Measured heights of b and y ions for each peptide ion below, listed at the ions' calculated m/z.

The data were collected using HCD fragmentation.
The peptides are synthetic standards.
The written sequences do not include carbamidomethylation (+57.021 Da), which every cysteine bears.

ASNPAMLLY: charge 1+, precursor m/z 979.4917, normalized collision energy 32
159.0764 11 b2
182.0812 17 y1
273.1194 67 b3
370.1721 100 b4
441.2092 99 b5
572.2497 98 b6
685.3338 62 b7
707.3796 40 y6

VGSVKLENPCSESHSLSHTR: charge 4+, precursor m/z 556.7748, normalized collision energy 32
157.0972 22 b2
175.1190 5 y1
207.1164 3 y3²⁺
244.1292 6 b3
276.1666 3 y2
350.6905 3 y6²⁺
413.2256 6 y3
414.2347 3 b8²⁺
419.2199 10 y7²⁺
462.7359 15 y8²⁺
466.5457 93 y12³⁺
471.2926 5 b5
500.2576 14 y4
527.2573 7 y9²⁺
570.7733 36 y10²⁺
584.3766 3 b6
613.3416 8 y5
627.9672 22 y16³⁺
650.3109 2 b18³⁺
650.7886 29 y11²⁺
660.9901 6 y17³⁺
683.9935 5 b19³⁺
690.0007 30 y18³⁺
699.3149 82 y12²⁺
709.0079 100 y19³⁺
713.4192 14 b7
756.3364 13 y13²⁺
820.8577 9 y14²⁺
827.4622 25 b8
837.4326 6 y7
877.3997 16 y15²⁺
924.4646 5 y8
941.4472 5 y16²⁺
1140.5392 3 y10

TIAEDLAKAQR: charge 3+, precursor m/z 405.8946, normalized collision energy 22
175.1190 1 y1
215.1390 7 b2
251.6584 1 y4²⁺
286.1761 1 b3
287.1770 1 y5²⁺
303.1775 1 y2
343.7190 2 y6²⁺
374.2146 2 y3
401.2325 4 y7²⁺
457.2531 1 b9²⁺
465.7538 4 y8²⁺
501.2724 100 y9²⁺
557.8144 6 y10²⁺
573.3467 3 y5
686.4308 1 y6
801.4577 2 y7
930.5003 1 y8

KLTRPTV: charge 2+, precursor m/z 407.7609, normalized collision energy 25
118.0863 19 y1
242.1863 7 b2
316.1867 5 y3
349.2214 5 b6²⁺
472.2878 3 y4
499.3351 4 b4
573.3355 96 y5
686.4196 100 y6

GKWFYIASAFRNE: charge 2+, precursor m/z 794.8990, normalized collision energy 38
148.0604 15 y1
186.1237 70 b2
372.2030 53 b3
418.2045 10 y3
519.2714 14 b4
565.2729 12 y4
636.3100 15 y5
682.3348 6 b5
723.3420 36 y6
794.3792 97 y7
907.4632 79 y8
1070.5265 100 y9
1217.5950 76 y10
1403.6743 29 y11

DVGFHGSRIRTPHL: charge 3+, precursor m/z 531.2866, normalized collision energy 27
132.1019 11 y1
215.1026 12 b2
272.1241 4 b3
366.2136 1 y3
518.8041 6 y9²⁺
587.3336 13 y10²⁺
660.8678 8 y11²⁺
689.3785 100 y12²⁺
730.8789 6 b13²⁺

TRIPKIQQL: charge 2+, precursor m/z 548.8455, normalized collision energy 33
132.1019 25 y1
258.1561 44 b2
260.1605 35 y2
355.2396 13 b6²⁺
371.2401 64 b3
388.2191 13 y3
419.2689 28 b7²⁺
468.2929 15 b4
483.2982 28 b8²⁺
596.3879 88 b5
629.3981 5 y5
709.4719 81 b6
726.4509 27 y6
837.5305 100 b7
839.5349 13 y7

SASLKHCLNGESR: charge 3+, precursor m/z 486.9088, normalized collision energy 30
159.0764 39 b2
175.1190 10 y1
246.1084 7 b3
262.1510 25 y2
312.6768 1 b6²⁺
359.1925 1 b4
391.1936 2 y3
392.6922 8 b7²⁺
418.1900 3 y7²⁺
448.2150 25 y4
486.7194 39 y8²⁺
506.2556 3 b9²⁺
550.7669 30 y9²⁺
562.2579 52 y5
599.2877 2 b11²⁺
607.3090 19 y10²⁺
624.3464 3 b6
650.8250 100 y11²⁺
675.3420 18 y6
686.3435 13 y12²⁺
784.3770 4 b7
835.3727 23 y7
972.4316 21 y8
1100.5266 2 y9

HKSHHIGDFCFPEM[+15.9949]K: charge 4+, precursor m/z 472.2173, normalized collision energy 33
147.1128 17 y1
260.6254 20 y4²⁺
266.1612 11 b2
294.1482 31 y2
304.8193 3 b8³⁺
314.1591 8 b5²⁺
334.1596 2 y5²⁺
353.1932 2 b3
370.7012 20 b6²⁺
399.2119 6 b7²⁺
423.1908 9 y3
456.7254 76 b8²⁺
490.2521 6 b4
520.2436 100 y4
530.2596 72 b9²⁺
610.2749 33 b10²⁺
627.3110 7 b5
667.3120 15 y5
683.8091 2 b11²⁺
740.3951 5 b6
797.4165 7 b7
912.4435 3 b8

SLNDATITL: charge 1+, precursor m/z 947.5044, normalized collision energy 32
201.1234 100 b2
233.1496 39 y2
315.1663 36 b3
430.1932 95 b4
602.2780 47 b6